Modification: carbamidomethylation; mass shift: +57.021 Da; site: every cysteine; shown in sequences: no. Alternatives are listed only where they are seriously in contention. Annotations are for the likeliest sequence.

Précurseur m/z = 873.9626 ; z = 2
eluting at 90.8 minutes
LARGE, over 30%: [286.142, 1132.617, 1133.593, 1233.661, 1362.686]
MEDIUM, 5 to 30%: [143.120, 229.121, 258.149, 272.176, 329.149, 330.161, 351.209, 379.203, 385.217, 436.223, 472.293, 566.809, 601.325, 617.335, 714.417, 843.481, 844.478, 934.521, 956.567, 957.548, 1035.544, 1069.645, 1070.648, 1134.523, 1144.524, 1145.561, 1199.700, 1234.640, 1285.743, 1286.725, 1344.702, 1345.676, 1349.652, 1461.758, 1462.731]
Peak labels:
m/z 272.18: y2 +PR
m/z 472.29: y4 +SL
m/z 601.33: y5 +E
m/z 714.42: y6 +I
m/z 934.52: y8 +GY
m/z 1035.54: y9 +T
m/z 1132.62: y10 +P
m/z 566.81: y10^2+
m/z 1233.66: y11 +T
m/z 617.34: y11^2+
m/z 1362.69: y12 +E
m/z 1461.76: y13 +V
m/z 286.14: b3 +DGL
m/z 385.22: b4 +V
m/z 1344.70: y12-H2O
m/z 1345.68: y12-NH3
m/z 258.15: a3
m/z 229.12: int(VE)
Likeliest peptide: DGLVETPTGYIESLPR
Match confidence: firm
PTMs: none
Formula: C77H123N19O27
Precursor mass error: +15.5 ppm
Share of listed intensity explained: 58%
Source protein: Nucleosome assembly protein 1-like 1 (NAP1L1, P55209)
Protein's organism: Homo sapiens
Residues whose order the peaks leave open: D1-L3, G9-Y10, S13-L14, P15-R16

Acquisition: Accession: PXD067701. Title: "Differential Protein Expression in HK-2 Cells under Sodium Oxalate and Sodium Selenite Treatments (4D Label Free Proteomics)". Sample from Homo sapiens. Proteolysis was carried out with trypsin. Spectra were acquired by HCD fragmentation; the instrument was Q Exactive.